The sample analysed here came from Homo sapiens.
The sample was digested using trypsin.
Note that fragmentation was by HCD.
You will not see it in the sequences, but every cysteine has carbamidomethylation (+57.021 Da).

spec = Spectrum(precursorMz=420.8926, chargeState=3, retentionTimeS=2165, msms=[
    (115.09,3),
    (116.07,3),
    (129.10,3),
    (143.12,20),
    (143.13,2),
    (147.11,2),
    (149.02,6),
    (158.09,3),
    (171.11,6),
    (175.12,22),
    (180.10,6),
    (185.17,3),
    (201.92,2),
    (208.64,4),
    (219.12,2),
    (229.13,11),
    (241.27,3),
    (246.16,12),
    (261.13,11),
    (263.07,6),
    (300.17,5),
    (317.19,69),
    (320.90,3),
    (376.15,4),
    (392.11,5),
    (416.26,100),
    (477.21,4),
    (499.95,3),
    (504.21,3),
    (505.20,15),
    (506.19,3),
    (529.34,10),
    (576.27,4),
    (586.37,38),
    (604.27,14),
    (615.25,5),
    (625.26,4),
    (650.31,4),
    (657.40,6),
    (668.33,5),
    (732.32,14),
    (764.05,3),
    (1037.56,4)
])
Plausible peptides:
- LM[Oxidation]DEVAGIVAAR (99%)
Chemical formula: C53H93N15O18S
Calculated monoisotopic mass: 1259.6544 Da
Matched intensity: 86%
Bonds covered: 10 of 11
Species: Homo sapiens
Fragment assignments:
143.12,internal VA-CO
158.09,y1-NH3
171.11,internal VA
175.12,y1
208.64,y4(2+)
229.13,y2-NH3
246.16,y2
261.13,b2
263.07,internal M[Oxidation]D
300.17,y3-NH3
317.19,y3
376.15,b3
392.11,internal M[Oxidation]DE
416.26,y4
477.21,a4
505.20,b4
529.34,y5
576.27,a5
586.37,y6
604.27,b5
657.40,y7
668.33,b7-CH4SO
732.32,b7